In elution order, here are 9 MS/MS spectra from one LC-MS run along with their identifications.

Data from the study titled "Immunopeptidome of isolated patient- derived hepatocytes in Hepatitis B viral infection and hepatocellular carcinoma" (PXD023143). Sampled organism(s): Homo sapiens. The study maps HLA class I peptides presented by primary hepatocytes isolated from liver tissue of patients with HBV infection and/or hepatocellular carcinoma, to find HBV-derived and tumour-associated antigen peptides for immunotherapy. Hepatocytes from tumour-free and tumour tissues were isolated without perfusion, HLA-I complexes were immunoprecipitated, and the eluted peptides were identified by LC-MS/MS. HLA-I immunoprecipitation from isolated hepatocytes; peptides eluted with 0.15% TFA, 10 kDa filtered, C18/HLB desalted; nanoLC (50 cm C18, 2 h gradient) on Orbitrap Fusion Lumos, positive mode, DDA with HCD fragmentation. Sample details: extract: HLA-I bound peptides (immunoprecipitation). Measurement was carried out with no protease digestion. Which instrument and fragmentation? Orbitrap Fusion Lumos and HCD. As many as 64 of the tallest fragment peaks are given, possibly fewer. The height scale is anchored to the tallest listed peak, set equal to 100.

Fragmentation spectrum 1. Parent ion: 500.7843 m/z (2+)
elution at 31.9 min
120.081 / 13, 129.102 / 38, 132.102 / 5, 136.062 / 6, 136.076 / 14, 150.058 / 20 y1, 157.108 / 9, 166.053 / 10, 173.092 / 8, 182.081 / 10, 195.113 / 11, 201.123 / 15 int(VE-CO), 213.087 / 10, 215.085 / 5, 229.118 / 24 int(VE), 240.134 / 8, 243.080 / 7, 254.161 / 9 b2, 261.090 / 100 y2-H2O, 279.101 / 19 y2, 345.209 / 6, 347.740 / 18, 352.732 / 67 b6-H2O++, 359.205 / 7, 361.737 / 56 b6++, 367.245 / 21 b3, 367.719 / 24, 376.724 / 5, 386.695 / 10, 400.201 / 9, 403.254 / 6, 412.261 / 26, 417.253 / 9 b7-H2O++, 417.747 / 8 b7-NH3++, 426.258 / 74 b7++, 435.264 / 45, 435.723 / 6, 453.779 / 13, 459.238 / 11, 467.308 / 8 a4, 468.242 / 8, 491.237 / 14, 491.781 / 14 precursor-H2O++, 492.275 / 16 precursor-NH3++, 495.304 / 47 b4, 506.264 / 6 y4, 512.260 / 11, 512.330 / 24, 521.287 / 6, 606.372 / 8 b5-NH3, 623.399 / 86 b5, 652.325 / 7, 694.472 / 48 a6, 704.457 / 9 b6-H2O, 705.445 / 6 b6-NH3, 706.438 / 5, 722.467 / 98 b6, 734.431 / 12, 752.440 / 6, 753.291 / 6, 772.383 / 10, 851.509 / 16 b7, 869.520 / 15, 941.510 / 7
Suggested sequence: RPIQKVEM
Posterior probability: 0.99
Bonds covered: 6 of 7

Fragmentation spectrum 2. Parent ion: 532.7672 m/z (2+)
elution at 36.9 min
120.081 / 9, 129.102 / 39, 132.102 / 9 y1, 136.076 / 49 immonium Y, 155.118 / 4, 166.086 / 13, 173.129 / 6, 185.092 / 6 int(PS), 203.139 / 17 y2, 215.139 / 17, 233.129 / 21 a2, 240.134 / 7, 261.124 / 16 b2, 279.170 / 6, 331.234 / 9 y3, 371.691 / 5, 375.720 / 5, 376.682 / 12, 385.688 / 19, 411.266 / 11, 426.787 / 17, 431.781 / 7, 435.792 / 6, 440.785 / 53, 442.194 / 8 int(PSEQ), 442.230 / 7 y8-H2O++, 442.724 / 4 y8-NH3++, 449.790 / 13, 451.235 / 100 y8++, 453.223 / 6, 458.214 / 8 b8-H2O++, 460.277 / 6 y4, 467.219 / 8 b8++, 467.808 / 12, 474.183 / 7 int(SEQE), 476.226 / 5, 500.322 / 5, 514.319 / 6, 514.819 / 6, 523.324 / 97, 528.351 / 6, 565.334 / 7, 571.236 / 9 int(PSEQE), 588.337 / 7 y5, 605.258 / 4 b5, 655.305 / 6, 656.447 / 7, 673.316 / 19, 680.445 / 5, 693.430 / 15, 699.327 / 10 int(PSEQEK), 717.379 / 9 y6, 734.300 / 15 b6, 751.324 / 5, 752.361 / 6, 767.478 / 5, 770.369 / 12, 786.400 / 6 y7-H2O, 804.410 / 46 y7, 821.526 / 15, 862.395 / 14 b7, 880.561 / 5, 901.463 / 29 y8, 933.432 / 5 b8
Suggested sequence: YPSEQEKAL
Posterior probability: 0.99
Bonds covered: 8 of 8

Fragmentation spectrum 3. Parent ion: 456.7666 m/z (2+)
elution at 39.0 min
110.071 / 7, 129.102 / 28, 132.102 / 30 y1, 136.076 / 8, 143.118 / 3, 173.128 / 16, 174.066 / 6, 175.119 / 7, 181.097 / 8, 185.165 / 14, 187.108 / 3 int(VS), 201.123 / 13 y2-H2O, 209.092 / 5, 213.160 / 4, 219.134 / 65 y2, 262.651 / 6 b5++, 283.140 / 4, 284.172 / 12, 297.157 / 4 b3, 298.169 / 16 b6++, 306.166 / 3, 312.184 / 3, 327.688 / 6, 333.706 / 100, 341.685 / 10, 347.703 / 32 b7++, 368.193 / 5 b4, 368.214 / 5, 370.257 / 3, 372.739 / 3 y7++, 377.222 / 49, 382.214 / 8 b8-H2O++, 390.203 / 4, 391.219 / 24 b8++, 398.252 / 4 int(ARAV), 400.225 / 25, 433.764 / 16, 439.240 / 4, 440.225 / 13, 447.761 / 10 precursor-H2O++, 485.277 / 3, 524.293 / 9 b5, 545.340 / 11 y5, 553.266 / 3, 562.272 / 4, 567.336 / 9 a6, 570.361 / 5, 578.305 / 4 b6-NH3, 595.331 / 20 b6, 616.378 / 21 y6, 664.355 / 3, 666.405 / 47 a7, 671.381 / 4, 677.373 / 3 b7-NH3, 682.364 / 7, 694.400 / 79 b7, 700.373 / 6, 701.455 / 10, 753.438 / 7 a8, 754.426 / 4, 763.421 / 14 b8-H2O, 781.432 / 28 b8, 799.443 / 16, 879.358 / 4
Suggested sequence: (pyro)-QGKARAVSL
Posterior probability: 0.99
Bonds covered: 7 of 8

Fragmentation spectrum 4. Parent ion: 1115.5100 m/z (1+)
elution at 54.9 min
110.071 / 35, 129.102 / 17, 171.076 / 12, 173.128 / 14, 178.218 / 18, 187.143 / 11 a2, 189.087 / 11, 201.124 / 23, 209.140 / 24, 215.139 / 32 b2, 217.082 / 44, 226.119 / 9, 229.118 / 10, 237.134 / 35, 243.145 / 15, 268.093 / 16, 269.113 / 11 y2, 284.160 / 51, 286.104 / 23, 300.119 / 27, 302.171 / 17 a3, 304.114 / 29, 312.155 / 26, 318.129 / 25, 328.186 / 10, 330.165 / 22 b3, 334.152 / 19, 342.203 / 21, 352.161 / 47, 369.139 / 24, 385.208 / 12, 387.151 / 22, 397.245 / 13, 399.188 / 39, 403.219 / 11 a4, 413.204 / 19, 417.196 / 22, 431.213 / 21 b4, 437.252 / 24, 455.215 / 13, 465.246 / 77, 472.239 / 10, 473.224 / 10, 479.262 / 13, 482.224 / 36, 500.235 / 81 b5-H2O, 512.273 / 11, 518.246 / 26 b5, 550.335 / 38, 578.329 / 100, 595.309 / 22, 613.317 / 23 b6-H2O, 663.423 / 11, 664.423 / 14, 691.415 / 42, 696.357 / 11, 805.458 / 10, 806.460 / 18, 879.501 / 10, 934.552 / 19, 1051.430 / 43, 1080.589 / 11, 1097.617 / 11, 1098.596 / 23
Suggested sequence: LTDTSLTDSY
Posterior probability: 0.99
Bonds covered: 5 of 9

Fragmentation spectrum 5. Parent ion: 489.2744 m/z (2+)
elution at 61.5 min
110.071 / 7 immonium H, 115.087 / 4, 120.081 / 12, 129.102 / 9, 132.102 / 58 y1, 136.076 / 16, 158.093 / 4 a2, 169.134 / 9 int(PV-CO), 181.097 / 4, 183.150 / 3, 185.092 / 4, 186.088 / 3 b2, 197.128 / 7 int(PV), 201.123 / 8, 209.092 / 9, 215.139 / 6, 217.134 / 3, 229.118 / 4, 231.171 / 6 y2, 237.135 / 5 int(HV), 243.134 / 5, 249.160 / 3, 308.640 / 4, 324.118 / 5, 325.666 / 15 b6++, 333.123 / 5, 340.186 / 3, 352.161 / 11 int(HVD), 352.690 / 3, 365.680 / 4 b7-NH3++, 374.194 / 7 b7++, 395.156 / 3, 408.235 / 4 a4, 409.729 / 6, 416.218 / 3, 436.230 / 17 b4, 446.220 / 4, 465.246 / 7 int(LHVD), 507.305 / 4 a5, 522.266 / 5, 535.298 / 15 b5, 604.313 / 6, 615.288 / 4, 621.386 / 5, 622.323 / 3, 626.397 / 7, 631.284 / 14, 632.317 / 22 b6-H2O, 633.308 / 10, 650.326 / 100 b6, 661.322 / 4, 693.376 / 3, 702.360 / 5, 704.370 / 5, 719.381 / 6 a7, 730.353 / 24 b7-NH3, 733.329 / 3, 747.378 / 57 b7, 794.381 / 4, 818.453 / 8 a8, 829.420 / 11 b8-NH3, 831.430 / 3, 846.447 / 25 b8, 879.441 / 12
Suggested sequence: NALHVDPVL
Posterior probability: 0.99
Bonds covered: 6 of 8

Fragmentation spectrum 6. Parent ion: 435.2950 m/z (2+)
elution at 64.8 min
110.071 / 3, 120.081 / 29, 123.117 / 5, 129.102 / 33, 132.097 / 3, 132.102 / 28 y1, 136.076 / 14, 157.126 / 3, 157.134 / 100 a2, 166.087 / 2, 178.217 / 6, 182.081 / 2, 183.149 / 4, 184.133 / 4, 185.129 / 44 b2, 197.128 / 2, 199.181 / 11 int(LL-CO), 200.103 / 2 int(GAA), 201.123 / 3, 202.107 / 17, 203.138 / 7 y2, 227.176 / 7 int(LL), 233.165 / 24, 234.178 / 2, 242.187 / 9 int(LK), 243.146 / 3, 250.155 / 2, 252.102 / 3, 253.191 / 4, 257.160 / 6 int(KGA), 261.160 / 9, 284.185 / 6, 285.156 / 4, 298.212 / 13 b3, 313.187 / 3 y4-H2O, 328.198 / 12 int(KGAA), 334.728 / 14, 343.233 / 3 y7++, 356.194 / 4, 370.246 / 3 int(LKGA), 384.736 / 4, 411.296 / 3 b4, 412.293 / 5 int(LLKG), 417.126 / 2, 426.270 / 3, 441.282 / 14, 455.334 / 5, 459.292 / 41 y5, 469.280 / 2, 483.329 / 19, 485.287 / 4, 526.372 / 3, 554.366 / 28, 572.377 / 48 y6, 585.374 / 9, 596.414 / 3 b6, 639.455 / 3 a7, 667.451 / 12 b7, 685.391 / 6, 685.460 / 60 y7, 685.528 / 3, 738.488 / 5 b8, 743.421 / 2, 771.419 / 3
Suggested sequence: ALLLKGAAL
Posterior probability: 0.98
Bonds covered: 6 of 8

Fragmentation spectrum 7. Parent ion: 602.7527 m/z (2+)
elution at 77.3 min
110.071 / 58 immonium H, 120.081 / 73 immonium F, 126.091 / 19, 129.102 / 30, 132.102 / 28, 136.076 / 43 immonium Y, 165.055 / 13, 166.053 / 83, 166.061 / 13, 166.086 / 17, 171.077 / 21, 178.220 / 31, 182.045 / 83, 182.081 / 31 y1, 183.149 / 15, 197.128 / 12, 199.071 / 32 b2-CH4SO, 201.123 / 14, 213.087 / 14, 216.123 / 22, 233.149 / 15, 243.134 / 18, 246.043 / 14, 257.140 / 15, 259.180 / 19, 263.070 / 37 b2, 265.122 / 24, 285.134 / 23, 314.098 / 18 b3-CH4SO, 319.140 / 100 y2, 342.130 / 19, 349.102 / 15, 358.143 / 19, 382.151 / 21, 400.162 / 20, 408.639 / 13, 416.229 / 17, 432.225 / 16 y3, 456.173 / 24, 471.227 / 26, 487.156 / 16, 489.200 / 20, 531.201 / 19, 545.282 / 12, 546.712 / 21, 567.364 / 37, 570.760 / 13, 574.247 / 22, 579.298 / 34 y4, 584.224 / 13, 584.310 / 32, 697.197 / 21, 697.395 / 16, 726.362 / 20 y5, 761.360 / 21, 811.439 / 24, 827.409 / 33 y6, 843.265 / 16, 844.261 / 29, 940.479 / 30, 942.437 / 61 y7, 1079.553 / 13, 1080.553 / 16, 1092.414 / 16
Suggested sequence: DM(ox)DTFFLHY
Posterior probability: 0.99
Bonds covered: 7 of 8

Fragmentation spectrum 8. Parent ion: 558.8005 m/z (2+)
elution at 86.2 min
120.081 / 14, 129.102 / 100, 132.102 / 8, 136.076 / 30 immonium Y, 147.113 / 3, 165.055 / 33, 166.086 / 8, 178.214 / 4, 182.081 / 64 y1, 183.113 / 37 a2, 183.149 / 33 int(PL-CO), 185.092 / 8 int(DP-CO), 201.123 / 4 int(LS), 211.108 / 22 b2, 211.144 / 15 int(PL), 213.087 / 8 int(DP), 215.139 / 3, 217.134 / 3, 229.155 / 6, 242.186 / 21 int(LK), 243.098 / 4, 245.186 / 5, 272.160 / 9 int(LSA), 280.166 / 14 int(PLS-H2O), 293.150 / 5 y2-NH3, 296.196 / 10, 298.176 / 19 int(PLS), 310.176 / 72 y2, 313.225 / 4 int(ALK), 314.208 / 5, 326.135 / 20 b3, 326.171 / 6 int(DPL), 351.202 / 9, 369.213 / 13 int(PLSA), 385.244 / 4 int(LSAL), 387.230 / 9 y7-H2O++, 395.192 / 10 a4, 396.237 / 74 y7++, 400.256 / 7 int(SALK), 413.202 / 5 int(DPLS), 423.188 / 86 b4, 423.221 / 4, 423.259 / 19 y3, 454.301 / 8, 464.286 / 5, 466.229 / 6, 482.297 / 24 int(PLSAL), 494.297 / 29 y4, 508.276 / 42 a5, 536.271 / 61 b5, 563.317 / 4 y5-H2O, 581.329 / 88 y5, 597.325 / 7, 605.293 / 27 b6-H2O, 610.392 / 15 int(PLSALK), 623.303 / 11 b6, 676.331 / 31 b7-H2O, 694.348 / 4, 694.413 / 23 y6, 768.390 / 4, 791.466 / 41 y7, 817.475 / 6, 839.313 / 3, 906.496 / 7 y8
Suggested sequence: (pyro)-QVDPLSALKY
Posterior probability: 0.99
Bonds covered: 8 of 9

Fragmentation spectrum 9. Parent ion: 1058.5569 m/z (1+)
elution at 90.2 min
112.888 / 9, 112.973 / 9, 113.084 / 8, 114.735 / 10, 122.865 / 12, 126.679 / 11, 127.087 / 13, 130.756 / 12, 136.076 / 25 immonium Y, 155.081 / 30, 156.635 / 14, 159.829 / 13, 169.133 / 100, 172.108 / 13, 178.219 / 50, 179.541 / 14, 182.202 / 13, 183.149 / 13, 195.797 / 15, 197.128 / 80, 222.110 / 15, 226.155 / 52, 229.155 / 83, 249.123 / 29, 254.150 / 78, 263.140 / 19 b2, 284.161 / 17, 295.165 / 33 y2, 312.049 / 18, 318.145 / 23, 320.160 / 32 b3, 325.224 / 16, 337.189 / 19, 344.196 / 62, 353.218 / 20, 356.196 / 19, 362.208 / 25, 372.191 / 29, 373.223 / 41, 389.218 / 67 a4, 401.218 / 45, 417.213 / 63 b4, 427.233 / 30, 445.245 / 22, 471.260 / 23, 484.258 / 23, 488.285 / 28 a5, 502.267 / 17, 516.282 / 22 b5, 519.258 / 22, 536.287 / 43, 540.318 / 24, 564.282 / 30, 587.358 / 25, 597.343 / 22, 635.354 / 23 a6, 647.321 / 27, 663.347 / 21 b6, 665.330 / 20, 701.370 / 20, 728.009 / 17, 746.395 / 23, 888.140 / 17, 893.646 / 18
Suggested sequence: VYGPVFTLY
Posterior probability: 0.90
Bonds covered: 6 of 8